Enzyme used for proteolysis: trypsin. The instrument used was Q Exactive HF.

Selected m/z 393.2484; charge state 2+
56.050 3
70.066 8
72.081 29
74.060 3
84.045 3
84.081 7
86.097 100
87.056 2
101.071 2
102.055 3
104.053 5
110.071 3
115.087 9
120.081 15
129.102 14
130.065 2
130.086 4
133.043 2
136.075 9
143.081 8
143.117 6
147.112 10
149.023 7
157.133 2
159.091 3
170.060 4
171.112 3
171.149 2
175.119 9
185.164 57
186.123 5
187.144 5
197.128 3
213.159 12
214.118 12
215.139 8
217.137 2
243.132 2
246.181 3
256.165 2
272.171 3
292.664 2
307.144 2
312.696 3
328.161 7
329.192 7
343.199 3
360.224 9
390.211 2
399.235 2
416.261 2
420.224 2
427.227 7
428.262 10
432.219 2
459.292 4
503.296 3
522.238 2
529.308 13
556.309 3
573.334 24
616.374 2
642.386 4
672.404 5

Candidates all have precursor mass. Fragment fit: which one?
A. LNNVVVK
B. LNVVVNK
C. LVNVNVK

C, sequence LVNVNVK. b and y ions matched in the spectrum: 3 for A, 4 for B and 7 for C.

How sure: high, 99%
Fragment matches:
147.112: y1
246.181: y2
360.224: y3
459.292: y4
573.334: y5
672.404: y6
213.159: b2
129.102: y1-H2O
130.086: y1-NH3
343.199: y3-NH3
556.309: y5-NH3
185.164: a2
186.123: internal VN-CO
214.118: internal VN
328.161: internal NVN
427.227: internal VNVN
72.081: Imm-V
84.081: Imm-K-NH3
86.097: Imm-L/I
87.056: Imm-N
Probable second peptide in the scan: AALTVGPR, charge 2, m/z 392.74; its peaks: b2 143.081, y1 175.119, b3 256.165, y2 272.171, y3 329.192, y4 428.262, y5 529.308